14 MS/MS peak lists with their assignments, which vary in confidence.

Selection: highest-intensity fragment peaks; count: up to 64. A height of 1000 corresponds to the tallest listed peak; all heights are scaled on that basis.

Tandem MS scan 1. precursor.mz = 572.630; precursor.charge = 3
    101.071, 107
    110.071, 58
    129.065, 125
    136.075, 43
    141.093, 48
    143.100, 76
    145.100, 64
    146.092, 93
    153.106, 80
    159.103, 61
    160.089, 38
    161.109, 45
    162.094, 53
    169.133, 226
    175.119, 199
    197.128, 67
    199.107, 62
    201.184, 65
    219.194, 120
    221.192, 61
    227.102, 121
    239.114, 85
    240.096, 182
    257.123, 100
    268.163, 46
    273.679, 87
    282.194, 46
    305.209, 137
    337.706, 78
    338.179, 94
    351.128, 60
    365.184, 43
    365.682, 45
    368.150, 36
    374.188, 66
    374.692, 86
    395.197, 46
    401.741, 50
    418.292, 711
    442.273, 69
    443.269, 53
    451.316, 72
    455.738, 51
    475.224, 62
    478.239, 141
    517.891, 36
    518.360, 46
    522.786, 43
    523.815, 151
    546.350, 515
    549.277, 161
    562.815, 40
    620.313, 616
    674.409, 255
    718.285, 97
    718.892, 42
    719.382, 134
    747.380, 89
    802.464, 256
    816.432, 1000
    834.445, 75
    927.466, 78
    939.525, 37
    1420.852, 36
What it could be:
* [iTRAQ8plex]-LQQQPVAAAS[Phospho]YR [99%]
Organism: Phaeodactylum tricornutum
Identified fragments:
101.071	immonium Q
136.075	immonium Y
169.133	int. PV-CO
175.119	y1
197.128	int. PV
257.123	int. QQ
268.163	int. PVA
305.209	whole tag
338.179	y2
418.292	b1
478.239	y4-H3PO4
518.360	a2
546.350	b2
549.277	y5-H3PO4
620.313	y6-H3PO4
674.409	b3
718.285	y6
719.382	y7-H3PO4
802.464	b4
816.432	y8-H3PO4

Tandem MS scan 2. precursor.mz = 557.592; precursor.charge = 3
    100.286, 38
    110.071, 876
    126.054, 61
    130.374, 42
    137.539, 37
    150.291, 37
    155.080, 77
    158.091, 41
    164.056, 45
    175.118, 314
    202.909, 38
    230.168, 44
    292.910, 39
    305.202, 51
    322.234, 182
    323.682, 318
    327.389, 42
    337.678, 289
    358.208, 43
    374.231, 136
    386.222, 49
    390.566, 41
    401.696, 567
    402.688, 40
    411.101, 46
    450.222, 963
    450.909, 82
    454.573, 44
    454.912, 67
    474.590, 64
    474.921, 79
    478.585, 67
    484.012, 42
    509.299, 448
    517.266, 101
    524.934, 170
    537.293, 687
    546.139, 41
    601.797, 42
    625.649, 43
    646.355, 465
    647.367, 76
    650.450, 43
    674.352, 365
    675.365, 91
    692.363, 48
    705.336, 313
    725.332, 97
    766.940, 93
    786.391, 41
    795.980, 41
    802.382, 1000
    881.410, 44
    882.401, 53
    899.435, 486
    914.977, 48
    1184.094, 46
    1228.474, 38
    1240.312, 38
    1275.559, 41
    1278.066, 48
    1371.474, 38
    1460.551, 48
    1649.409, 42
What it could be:
* [iTRAQ8plex]-S[Phospho]YHPPGMVQDR [99%]
Organism: Phaeodactylum tricornutum
Identified fragments:
110.071	immonium H
155.080	int. PG
158.091	y1-NH3
175.118	y1
337.678	b3-H3PO4^2
401.696	y7^2
450.222	y8^2
517.266	y4
524.934	prec-H3PO4^3
537.293	b2-H3PO4
674.352	b3-H3PO4
705.336	y6
802.382	y7
882.401	y8-NH3
899.435	y8

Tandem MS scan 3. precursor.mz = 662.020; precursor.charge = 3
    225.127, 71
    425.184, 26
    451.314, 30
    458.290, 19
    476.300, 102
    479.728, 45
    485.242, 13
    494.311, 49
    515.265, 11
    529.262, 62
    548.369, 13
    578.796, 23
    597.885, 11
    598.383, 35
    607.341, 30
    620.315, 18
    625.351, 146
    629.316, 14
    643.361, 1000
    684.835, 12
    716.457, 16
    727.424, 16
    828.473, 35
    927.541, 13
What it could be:
* [iTRAQ8plex]-NHDTGEVVTEFK[iTRAQ8plex] [99%]
Organism: Phaeodactylum tricornutum
Identified fragments:
451.314	y1
479.728	b6^2
529.262	b7^2
578.796	b8^2
598.383	y2
620.315	b9-H2O^2
629.316	b9^2
684.835	b10-H2O^2
727.424	y3
828.473	y4
927.541	y5

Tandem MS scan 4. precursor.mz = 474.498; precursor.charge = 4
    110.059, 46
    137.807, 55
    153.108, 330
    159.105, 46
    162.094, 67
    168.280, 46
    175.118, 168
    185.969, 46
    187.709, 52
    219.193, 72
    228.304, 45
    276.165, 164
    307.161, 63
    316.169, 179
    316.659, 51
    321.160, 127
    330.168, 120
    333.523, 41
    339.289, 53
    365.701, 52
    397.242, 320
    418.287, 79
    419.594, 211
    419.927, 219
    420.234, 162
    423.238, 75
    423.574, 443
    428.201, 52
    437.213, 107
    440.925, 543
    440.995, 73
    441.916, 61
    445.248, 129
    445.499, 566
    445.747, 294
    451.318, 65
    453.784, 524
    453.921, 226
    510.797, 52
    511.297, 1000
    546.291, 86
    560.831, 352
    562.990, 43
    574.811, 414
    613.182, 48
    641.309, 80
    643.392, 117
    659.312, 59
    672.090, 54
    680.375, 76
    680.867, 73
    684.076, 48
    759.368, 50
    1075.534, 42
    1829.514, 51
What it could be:
* [iTRAQ8plex]-DTS[Phospho]SVDLGK[iTRAQ8plex]ER [35%]
* [iTRAQ8plex]-DT[Phospho]SSVDLGK[iTRAQ8plex]ER [30%]
* [iTRAQ8plex]-DTSS[Phospho]VDLGK[iTRAQ8plex]ER [30%]
Organism: Phaeodactylum tricornutum
Identified fragments for the leading candidate:
175.118	y1
397.242	y4^2
420.234	b1
453.784	y5^2
511.297	y6^2
560.831	y7^2

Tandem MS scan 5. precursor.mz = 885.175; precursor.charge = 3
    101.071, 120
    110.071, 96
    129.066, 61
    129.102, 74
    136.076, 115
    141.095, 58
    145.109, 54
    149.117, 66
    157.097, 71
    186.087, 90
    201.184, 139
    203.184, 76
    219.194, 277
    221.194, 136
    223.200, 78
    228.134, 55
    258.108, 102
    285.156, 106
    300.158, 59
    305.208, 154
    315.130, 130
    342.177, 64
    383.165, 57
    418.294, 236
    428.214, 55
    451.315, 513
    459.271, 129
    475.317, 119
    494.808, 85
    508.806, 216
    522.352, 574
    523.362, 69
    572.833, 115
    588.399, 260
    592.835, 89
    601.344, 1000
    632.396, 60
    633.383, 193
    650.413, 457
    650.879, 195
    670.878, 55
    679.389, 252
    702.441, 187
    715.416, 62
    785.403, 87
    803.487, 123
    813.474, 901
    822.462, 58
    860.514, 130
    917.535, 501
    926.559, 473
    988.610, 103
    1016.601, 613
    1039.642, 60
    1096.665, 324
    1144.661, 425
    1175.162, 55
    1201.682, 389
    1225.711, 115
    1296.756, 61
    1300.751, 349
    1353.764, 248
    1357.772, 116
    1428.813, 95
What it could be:
* [iTRAQ8plex]-LGINTGGVQGVGAEGLLYQAK[iTRAQ8plex] [99%]
Organism: Phaeodactylum tricornutum
Identified fragments:
101.071	immonium Q
129.066	int. GA
129.102	int. GV-CO
136.076	immonium Y
157.097	int. GV
186.087	int. QG
228.134	int. IN
258.108	int. GAE
285.156	int. GIN
315.130	int. GAEG
342.177	int. GGVQ
418.294	b1
451.315	y1
475.317	b2
522.352	y2
588.399	b3
633.383	y3-NH3
650.413	y3
702.441	b4
803.487	b5
813.474	y4
860.514	b6
917.535	b7
926.559	y5
988.610	a8
1016.601	b8
1039.642	y6
1096.665	y7
1144.661	b9
1201.682	b10
1225.711	y8
1296.756	y9
1300.751	b11
1353.764	y10
1357.772	b12
1428.813	b13

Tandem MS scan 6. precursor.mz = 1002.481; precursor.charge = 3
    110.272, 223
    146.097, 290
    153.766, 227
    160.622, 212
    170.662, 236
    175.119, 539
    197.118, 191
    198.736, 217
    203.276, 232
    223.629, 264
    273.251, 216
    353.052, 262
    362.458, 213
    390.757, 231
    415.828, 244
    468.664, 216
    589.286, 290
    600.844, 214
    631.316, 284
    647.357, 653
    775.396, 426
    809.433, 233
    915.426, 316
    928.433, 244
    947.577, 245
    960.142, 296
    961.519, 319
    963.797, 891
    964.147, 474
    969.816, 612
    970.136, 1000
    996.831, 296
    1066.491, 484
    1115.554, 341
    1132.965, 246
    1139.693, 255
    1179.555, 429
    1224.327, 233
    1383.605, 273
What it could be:
* [iTRAQ8plex]-NLDVQSLS[Phospho]GQSQGQLSGM[Oxidation]SVEDAVR [55%]
* [iTRAQ8plex]-NLDVQSLSGQS[Phospho]QGQLSGM[Oxidation]SVEDAVR [25%]
* [iTRAQ8plex]-NLDVQS[Phospho]LSGQSQGQLSGM[Oxidation]SVEDAVR [5%]
Organism: Phaeodactylum tricornutum
Identified fragments for the leading candidate:
175.119	y1
589.286	y5
647.357	b3
775.396	y7
961.519	b6
969.816	prec-H3PO4^3
1066.491	y10
1115.554	y11-CH4SO
1179.555	y11

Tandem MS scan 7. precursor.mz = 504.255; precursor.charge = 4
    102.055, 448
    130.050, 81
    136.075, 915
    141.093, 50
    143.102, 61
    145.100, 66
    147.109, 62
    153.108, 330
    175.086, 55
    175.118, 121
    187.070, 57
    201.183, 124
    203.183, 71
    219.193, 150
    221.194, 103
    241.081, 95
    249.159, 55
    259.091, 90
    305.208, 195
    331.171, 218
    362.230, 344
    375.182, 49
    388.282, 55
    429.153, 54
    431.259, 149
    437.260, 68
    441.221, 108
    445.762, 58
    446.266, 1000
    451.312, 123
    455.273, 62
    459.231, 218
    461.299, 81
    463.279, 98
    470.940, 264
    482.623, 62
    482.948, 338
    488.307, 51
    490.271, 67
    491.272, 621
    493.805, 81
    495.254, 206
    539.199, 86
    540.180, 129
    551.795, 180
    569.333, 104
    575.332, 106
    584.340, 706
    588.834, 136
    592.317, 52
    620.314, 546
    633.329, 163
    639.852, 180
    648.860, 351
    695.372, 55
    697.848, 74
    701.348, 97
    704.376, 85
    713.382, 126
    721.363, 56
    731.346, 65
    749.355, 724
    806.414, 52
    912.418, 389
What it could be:
* [iTRAQ8plex]-GEEEYLK[iTRAQ8plex]QSS[Phospho]R [95%]
* [iTRAQ8plex]-GEEEYLK[iTRAQ8plex]QS[Phospho]SR [5%]
Organism: Phaeodactylum tricornutum
Identified fragments for the leading candidate:
102.055	immonium E
136.075	immonium Y
175.118	y1
241.081	int. EE-H2O
259.091	int. EE
305.208	whole tag
331.171	y3-H3PO4
362.230	b1
446.266	y5-H3PO4^2
459.231	y4-H3PO4
463.279	a2
491.272	b2
495.254	y5^2
540.180	y4-NH3
551.795	y6^2
584.340	y7-H3PO4^2
592.317	a3
620.314	b3
633.329	y7^2
648.860	y8-H3PO4^2
697.848	y8^2
713.382	y9-H3PO4^2
721.363	a4
731.346	b4-H2O
749.355	b4
912.418	b5

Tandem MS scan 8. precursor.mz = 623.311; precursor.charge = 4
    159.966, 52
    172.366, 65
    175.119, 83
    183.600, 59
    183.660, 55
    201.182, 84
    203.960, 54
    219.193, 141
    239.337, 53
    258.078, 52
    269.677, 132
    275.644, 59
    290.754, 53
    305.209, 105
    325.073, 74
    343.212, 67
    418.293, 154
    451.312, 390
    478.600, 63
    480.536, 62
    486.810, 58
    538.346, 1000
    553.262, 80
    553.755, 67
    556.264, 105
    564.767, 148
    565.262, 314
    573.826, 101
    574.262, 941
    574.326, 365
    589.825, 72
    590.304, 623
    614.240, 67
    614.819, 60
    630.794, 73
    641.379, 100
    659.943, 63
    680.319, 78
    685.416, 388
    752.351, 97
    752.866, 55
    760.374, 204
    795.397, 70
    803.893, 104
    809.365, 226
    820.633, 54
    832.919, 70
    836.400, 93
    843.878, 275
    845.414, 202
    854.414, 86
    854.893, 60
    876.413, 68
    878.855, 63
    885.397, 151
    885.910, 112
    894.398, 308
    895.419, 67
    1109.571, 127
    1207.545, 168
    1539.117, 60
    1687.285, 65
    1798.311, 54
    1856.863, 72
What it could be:
* [iTRAQ8plex]-LTS[Phospho]TDSDRVSGNSTFSK[iTRAQ8plex] [40%]
* [iTRAQ8plex]-LT[Phospho]STDSDRVSGNSTFSK[iTRAQ8plex] [25%]
* [iTRAQ8plex]-LTSTDS[Phospho]DRVSGNSTFSK[iTRAQ8plex] [20%]
* [iTRAQ8plex]-LTST[Phospho]DSDRVSGNSTFSK[iTRAQ8plex] [15%]
Organism: Phaeodactylum tricornutum
Identified fragments for the leading candidate:
269.677	y2^2
305.209	whole tag
343.212	y3^2
418.293	b1
451.312	y1
538.346	y2
630.794	b8^2
680.319	b9^2
685.416	y3
752.351	b11^2
760.374	b12-H3PO4^2
803.893	b13-H3PO4^2
809.365	b12^2
843.878	b13-H2O^2
854.414	b14-H3PO4^2
894.398	b14-H2O^2

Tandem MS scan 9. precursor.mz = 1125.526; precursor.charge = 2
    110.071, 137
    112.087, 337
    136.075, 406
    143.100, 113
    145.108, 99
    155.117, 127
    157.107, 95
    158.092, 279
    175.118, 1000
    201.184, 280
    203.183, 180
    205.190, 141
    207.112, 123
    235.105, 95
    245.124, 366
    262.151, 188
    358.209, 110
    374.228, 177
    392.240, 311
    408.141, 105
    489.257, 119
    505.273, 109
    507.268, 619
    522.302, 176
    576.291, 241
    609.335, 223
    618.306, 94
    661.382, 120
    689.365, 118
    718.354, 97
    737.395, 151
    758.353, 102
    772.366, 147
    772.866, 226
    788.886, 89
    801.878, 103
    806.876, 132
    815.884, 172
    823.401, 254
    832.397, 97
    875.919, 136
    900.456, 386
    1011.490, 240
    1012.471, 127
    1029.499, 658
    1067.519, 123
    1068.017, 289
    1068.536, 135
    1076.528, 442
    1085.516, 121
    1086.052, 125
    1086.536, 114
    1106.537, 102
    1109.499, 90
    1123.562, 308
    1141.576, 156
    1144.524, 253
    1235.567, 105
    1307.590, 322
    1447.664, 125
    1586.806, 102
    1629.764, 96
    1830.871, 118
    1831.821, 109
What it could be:
* [iTRAQ8plex]-SDS[Phospho]IRYDEYQSFLSR [99%]
Organism: Phaeodactylum tricornutum
Identified fragments:
112.087	immonium R-NH3
136.075	immonium Y
157.107	y1-H2O
158.092	y1-NH3
175.118	y1
207.112	int. SF-CO
235.105	int. SF
245.124	y2-NH3
262.151	y2
358.209	y3-NH3
392.240	b1
408.141	int. YDE
489.257	b2-H2O
505.273	y4-NH3
507.268	b2
522.302	y4
576.291	b3-H3PO4
609.335	y5
737.395	y6
772.366	b10-H3PO4^2
772.866	b10-H3PO4^2 13C
788.886	y12^2
815.884	b11-H3PO4^2
823.401	y13-H3PO4^2
900.456	y7
1011.490	y8-H2O
1012.471	y8-NH3
1029.499	y8
1076.528	prec-H3PO4^2
1123.562	b7-H3PO4
1144.524	y9
1307.590	y10

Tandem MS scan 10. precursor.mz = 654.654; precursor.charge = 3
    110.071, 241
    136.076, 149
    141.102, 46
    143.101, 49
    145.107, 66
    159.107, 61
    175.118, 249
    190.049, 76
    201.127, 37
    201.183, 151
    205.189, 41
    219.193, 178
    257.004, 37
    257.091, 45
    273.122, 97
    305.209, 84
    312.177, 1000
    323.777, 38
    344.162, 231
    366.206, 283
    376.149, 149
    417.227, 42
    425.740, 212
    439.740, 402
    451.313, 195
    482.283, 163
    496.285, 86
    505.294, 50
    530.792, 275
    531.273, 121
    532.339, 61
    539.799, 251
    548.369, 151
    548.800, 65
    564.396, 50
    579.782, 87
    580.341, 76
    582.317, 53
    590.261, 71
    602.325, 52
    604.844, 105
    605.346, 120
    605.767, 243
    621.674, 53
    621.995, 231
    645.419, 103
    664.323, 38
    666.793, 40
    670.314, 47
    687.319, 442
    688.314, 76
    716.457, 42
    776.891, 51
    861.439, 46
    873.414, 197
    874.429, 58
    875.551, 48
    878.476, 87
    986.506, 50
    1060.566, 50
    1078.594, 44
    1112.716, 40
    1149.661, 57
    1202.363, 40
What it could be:
* [iTRAQ8plex]-RSNS[Phospho]FISVPYDHR [60%]
* [iTRAQ8plex]-RS[Phospho]NSFISVPYDHR [40%]
Organism: Phaeodactylum tricornutum
Identified fragments for the leading candidate:
110.071	immonium H
136.076	immonium Y
175.118	y1
305.209	whole tag
312.177	y2
344.162	y5^2
366.206	b4-H3PO4^2
376.149	int. PYD
439.740	b5-H3PO4^2
496.285	b6-H3PO4^2
539.799	b7-H3PO4^2
579.782	b7-H2O^2
590.261	y4
621.995	prec-H3PO4^3
687.319	y5
776.891	b11-H3PO4^2
873.414	y7
878.476	b5-H3PO4
986.506	y8
1078.594	b7-H3PO4

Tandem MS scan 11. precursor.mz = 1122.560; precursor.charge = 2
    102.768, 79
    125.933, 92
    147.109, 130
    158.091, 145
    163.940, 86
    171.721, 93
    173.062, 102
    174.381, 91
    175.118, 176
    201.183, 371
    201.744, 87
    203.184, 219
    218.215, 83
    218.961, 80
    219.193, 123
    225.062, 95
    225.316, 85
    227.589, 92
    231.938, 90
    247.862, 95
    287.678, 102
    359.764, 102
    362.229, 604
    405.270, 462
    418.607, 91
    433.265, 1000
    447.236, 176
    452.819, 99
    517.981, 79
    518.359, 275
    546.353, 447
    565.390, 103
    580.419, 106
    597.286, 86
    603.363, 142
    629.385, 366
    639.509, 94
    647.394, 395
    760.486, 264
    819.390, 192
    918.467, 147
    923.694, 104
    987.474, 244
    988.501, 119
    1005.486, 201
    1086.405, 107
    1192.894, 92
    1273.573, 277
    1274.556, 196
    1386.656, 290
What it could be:
* [iTRAQ8plex]-GAITIIGGGDS[Phospho]VAATEQSGR [99%]
Organism: Phaeodactylum tricornutum
Identified fragments:
158.091	y1-NH3
175.118	y1
362.229	b1
405.270	a2
433.265	b2
447.236	y4
518.359	a3
546.353	b3
629.385	b4-H2O
647.394	b4
760.486	b5
819.390	y8
918.467	y9
987.474	y10-H3PO4
1273.573	y14-H3PO4
1386.656	y15-H3PO4

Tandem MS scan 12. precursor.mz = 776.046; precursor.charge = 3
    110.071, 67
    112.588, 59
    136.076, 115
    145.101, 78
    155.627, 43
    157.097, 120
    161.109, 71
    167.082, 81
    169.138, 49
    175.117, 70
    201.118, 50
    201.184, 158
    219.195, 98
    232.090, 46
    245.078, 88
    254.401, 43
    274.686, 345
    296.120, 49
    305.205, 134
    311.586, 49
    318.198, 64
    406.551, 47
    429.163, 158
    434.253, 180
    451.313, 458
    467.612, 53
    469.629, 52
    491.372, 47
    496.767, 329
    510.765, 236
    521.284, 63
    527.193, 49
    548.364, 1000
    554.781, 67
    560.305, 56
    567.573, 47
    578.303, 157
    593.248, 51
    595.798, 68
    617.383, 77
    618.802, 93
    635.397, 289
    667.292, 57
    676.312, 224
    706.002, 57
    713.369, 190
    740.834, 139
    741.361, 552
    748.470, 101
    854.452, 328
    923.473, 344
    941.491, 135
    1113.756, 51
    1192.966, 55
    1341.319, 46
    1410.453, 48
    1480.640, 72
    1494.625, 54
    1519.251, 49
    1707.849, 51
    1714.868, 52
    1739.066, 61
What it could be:
* [iTRAQ8plex]-ESGYIS[Phospho]PSEDELSPK[iTRAQ8plex] [60%]
* [iTRAQ8plex]-ESGYISPS[Phospho]EDELSPK[iTRAQ8plex] [35%]
Organism: Phaeodactylum tricornutum
Identified fragments for the leading candidate:
136.076	immonium Y
274.686	y2^2
318.198	y3^2
434.253	b1
451.313	y1
521.284	b2
548.364	y2
578.303	b3
595.798	y8-H2O^2
617.383	y3-H2O
635.397	y3
713.369	a4
741.361	b4
748.470	y4
854.452	b5
923.473	b6-H3PO4
1480.640	b11-H3PO4
1707.849	y13-H3PO4

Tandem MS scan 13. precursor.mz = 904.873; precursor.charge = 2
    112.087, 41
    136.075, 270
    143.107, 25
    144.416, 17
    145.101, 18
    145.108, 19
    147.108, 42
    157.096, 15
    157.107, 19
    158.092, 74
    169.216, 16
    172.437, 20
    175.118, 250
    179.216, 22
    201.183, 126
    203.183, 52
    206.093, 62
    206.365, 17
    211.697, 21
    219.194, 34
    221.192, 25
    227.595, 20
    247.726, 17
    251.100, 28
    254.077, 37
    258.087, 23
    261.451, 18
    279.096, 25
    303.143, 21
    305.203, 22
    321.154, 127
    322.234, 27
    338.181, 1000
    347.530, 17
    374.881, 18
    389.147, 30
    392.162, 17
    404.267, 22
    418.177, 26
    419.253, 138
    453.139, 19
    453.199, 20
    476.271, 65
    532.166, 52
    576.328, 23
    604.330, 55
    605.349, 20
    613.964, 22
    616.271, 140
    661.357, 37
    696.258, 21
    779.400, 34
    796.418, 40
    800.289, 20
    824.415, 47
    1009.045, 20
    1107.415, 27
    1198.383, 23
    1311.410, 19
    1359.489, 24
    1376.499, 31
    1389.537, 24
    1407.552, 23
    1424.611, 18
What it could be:
* [iTRAQ8plex]-NGQGYSS[Phospho]DYDYR [50%]
* [iTRAQ8plex]-NGQGYS[Phospho]SDYDYR [45%]
Organism: Phaeodactylum tricornutum
Identified fragments for the leading candidate:
112.087	immonium R-NH3
136.075	immonium Y
157.107	y1-H2O
158.092	y1-NH3
175.118	y1
251.100	int. YS
279.096	int. DY
321.154	y2-NH3
338.181	y2
419.253	b1
453.199	y3
476.271	b2
576.328	a3
604.330	b3
616.271	y4
661.357	b4
796.418	a5
824.415	b5
1107.415	y9-H3PO4

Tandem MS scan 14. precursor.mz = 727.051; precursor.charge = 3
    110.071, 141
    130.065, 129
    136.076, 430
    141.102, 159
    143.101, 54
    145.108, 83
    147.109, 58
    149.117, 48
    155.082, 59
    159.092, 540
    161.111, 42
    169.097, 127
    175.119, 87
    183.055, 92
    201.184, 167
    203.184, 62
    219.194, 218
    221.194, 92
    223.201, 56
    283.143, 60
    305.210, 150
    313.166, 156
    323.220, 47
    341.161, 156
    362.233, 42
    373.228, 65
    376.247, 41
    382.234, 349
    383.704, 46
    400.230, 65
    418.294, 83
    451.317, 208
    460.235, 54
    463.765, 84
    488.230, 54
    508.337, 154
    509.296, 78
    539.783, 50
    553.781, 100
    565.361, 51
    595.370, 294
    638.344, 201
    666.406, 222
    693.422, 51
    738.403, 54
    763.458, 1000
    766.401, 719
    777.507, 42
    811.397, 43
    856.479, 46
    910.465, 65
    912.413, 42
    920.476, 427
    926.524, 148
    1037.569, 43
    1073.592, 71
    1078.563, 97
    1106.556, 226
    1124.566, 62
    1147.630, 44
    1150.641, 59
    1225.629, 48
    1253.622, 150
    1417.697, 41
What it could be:
* [iTRAQ8plex]-GFEQPGWFYPASGK[iTRAQ8plex] [99%]
Organism: Phaeodactylum tricornutum
Identified fragments:
136.076	immonium Y
141.102	int. PA-CO
155.082	int. PG
159.092	immonium W
169.097	int. PA
305.210	whole tag
341.161	int. PGW
362.233	b1
373.228	y5-H2O^2
382.234	y5^2
451.317	y1
463.765	y6^2
488.230	int. PGWF
508.337	y2
509.296	b2
595.370	y3
638.344	b3
666.406	y4
738.403	a4
763.458	y5
766.401	b4
920.476	b6
926.524	y6
1073.592	y7
1078.563	a7
1106.556	b7
1225.629	a8
1253.622	b8

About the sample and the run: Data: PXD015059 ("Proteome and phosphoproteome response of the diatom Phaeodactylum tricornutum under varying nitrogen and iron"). The sample was prepared from Phaeodactylum tricornutum. Proteins were digested with trypsin. Source instrument: LTQ Orbitrap Velos.